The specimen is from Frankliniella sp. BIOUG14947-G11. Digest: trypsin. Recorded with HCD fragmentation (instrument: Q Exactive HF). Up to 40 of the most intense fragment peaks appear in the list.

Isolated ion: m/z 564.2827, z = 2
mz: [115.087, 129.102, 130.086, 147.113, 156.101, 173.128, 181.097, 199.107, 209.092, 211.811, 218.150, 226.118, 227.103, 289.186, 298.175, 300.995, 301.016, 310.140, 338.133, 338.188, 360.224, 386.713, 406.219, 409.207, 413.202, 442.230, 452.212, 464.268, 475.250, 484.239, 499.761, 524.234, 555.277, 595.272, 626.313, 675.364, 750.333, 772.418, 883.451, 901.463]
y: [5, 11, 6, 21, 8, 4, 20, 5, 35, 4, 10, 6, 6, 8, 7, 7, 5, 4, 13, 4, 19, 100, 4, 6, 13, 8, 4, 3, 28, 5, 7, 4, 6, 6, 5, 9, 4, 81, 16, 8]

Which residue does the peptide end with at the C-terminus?
K, lysine.

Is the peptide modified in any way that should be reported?
Yes - lactylation on K5.

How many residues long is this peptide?
10 residues long.

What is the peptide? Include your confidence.
EPEPK(lac)DAAAK [90%]

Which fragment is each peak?
129.102 = y1-H2O, 130.086 = y1-NH3, 147.113 = y1, 199.107 = a2, 209.092 = b2-H2O, 218.150 = y2, 227.103 = b2, 289.186 = y3, 298.175 = int(PK(lac)), 338.133 = b3-H2O, 338.188 = y6++, 360.224 = y4, 386.713 = y7++, 413.202 = int(PK(lac)D), 442.230 = y8-H2O++, 475.250 = y5, 484.239 = int(PK(lac)DA), 499.761 = y9++, 555.277 = parent-H2O++, 626.313 = int(PK(lac)DAAA), 675.364 = y6, 750.333 = b6-H2O, 772.418 = y7, 883.451 = y8-H2O, 901.463 = y8